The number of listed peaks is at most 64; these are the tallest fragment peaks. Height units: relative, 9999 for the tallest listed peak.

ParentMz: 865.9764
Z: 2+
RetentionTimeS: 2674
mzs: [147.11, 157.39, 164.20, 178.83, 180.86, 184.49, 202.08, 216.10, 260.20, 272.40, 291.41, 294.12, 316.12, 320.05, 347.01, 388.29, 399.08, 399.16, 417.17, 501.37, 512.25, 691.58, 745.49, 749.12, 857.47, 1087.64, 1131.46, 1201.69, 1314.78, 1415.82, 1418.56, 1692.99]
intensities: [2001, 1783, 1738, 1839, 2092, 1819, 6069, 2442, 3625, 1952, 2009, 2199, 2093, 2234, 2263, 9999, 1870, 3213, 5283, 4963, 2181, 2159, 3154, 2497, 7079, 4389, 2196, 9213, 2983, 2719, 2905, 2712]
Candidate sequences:
  NSNTLNNDIMLIKLK (confidence 99%)
Theoretical neutral mass: 1729.9397 Da | Mass error: -0.8 ppm | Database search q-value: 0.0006 | Protein: Serine protease 1 (PRSS1, P00760) | Location: 100-114 | Species: Bos taurus | Precursor neutral mass: 1729.938 Da | Order taken from the database: N1-S2, N7-I9, M10-L11
Assignments:
| m/z | ion |
|---|---|
| 388.29 | y3 |
| 1201.69 | y10 |
| 857.47 | prec-NH3++ |
| 202.08 | b2 |
| 417.17 | b4 |
| 501.37 | y4 |
| 1087.64 | y9 |
| 260.20 | y2 |
| 399.16 | b4-H2O |
| 745.49 | y6 |
| 1314.78 | y11 |
| 1415.82 | y12 |
| 216.10 | internal-NT |
| 512.25 | b5-H2O |
| 316.12 | b3 |
| 147.11 | y1 |

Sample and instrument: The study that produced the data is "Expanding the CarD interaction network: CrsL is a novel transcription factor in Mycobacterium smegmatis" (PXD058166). The specimen is from Mycolicibacterium smegmatis. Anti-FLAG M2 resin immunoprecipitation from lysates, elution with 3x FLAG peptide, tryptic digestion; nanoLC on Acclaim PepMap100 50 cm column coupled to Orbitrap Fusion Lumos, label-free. Experimental condition: material: cells; genotype: CarD-FLAG; treatment: anhydrotetracycline induction; dose: 1 ng/mL anhydrotetracycline; time: stationary phase (24 h); medium: Middlebrook 7H9 with 0.2% glycerol and 0.05% Tween 80; extract: anti-FLAG immunoprecipitation eluate. The protease used was trypsin. Fragment spectra were generated by HCD and measured on Orbitrap Fusion Lumos.